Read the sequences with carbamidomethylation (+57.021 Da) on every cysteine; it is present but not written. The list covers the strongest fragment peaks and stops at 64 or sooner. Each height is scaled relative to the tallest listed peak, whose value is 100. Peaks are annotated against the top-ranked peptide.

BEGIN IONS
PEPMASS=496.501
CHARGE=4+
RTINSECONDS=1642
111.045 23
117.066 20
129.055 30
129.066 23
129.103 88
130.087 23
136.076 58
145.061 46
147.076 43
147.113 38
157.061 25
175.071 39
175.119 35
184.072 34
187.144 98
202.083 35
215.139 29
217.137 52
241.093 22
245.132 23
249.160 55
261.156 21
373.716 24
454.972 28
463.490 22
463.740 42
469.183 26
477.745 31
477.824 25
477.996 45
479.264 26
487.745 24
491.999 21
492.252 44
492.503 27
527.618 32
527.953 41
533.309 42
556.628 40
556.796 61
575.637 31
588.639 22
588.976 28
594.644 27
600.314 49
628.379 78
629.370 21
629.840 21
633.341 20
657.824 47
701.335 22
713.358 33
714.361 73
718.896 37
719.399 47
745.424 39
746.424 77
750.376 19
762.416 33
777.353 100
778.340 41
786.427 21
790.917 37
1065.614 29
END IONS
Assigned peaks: 628.379 y5, 1065.614 y10, 533.309 y10(2+), 718.896 y14(2+), 762.416 y15(2+), 790.917 y16(2+), 527.618 y16(3+), 556.628 y17(3+), 575.637 y18(3+), 594.644 y19(3+), 202.083 b3, 184.072 b3-H2O, 241.093 b4-H2O, 491.999 p-H2O(4+), 492.252 p-NH3(4+), 492.503 p-NH3(4+) 13C, 527.953 y16(3+) 13C, 719.399 y14(2+) 13C
Peptide call: GGSGGSGSGGEKPSGPVPRSRL
Match confidence: 0.90
Bond coverage: 8 of 21 | Protein's organism: Homo sapiens | Measured neutral mass: 1981.975 Da | Residues the ladder does not order: G1-S3, G9-K12, P13-V17, P18-L22

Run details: Source organism: Homo sapiens. Fragmentation was carried out by HCD.